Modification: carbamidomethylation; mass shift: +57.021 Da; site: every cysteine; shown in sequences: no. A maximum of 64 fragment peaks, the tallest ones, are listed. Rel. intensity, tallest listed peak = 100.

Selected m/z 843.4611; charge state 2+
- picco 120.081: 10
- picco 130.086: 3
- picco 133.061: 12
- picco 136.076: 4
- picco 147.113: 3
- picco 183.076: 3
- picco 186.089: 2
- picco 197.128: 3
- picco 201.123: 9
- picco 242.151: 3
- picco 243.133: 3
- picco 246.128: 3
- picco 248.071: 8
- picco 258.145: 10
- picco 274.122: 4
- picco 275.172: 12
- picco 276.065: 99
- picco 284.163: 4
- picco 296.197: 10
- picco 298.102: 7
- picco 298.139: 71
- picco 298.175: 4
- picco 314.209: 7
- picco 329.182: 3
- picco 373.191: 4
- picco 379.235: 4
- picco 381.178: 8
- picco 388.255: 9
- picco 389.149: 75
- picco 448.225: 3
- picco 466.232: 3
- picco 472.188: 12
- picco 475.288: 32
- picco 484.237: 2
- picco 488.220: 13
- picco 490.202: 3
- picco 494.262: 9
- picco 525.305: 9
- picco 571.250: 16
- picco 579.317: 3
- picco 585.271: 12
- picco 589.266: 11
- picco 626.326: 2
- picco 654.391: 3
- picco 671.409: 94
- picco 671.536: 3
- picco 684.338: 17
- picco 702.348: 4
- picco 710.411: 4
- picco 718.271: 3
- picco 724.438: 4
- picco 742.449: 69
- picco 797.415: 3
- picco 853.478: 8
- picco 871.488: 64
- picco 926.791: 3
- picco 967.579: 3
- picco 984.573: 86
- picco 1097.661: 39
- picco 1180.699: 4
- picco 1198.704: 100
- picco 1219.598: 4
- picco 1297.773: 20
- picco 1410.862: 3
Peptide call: DCLVTLLEAPVSLQK [very strong, 99%]
Elemental formula: C74H128N18O24S
Precursor error: +0.4 ppm
Share of listed intensity explained: 88%
Bonds covered: 12 of 14
Protein: Uncharacterized protein LOC113503217 isoform X1 (LOC113503217, A0A7E5WJJ8)
Protein's organism: Trichoplusia ni
Fragment matches: {"y1-17": 130.086, "y1": 147.113, "internal PV": 197.128, "internal VT": 201.123, "internal LQ": 242.151, "internal LE": 243.133, "internal CL-28": 246.128, "a2": 248.071, "y2-17": 258.145, "internal CL": 274.122, "y2": 275.172, "b2": 276.065, "internal PVS": 284.163, "internal LVT-18": 296.197, "internal EAP": 298.139, "internal LVT": 314.209, "internal SLQ": 329.182, "internal CLV": 373.191, "y3": 388.255, "b3": 389.149, "y4": 475.288, "b4": 488.220, "internal PVSLQ": 525.305, "b5-18": 571.250, "b5": 589.266, "y6": 671.409, "b6-18": 684.338, "b6": 702.348, "y7-18": 724.438, "y7": 742.449, "y8-18": 853.478, "y8": 871.488, "y9": 984.573, "y10": 1097.661, "y11-18": 1180.699, "y11": 1198.704, "y12": 1297.773, "y13": 1410.862}

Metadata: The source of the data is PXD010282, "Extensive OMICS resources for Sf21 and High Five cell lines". The study's record names Spodoptera frugiperda and Trichoplusia ni. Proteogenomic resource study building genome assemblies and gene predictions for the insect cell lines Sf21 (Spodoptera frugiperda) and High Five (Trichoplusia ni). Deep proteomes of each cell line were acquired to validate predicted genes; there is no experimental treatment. The sample: strain: High Five; material: cells; extract: tryptic peptides, high pH reversed-phase prefractionated; method: MaxQuant Andromeda peak list, HCD FTMS. Cleaved with trypsin. Processing: isotope clusters collapsed and converted to charge 1; other peaks left as measured.